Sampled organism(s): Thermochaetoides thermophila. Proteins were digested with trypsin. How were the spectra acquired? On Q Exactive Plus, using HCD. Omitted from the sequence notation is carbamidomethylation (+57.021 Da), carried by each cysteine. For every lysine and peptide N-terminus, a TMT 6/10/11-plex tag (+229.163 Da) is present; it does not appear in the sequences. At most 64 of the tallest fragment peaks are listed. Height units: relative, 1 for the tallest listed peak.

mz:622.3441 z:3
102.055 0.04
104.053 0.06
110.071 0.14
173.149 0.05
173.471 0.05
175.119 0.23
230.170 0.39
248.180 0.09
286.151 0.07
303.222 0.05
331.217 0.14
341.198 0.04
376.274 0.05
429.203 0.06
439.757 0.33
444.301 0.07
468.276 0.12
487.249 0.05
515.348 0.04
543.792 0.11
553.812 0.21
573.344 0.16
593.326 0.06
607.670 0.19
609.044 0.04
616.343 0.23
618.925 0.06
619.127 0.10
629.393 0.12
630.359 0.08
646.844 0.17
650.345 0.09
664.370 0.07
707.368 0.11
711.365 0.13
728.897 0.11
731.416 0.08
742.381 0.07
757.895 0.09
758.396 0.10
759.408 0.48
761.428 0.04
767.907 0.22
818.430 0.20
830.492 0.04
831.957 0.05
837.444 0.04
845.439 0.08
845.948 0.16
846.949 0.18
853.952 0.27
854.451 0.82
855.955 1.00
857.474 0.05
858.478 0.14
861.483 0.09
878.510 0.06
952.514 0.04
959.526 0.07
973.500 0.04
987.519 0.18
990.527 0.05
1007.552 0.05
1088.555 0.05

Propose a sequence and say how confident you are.
TLEGEVETMNKR (confidence 0.99)

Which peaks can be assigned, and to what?
| m/z | ion |
|---|---|
| 175.119 | y1 |
| 878.510 | y5 |
| 439.757 | y5++ |
| 1007.552 | y6 |
| 553.812 | y7++ |
| 646.844 | y9++ |
| 711.365 | y10++ |
| 767.907 | y11++ |
| 331.217 | b1 |
| 444.301 | b2 |
| 573.344 | b3 |
| 630.359 | b4 |
| 759.408 | b5 |
| 858.478 | b6 |
| 987.519 | b7 |
| 515.348 | y2-NH3 |
| 629.393 | y3-NH3 |
| 861.483 | y5-NH3 |
| 990.527 | y6-NH3 |
| 837.444 | b11-NH3++ |
| 303.222 | a1 |
| 731.416 | a5 |
| 959.526 | a7 |
| 616.343 | prec-H2O+++ |
| 102.055 | imm(E) |
| 104.053 | imm(M) |
| 230.170 | tag ion |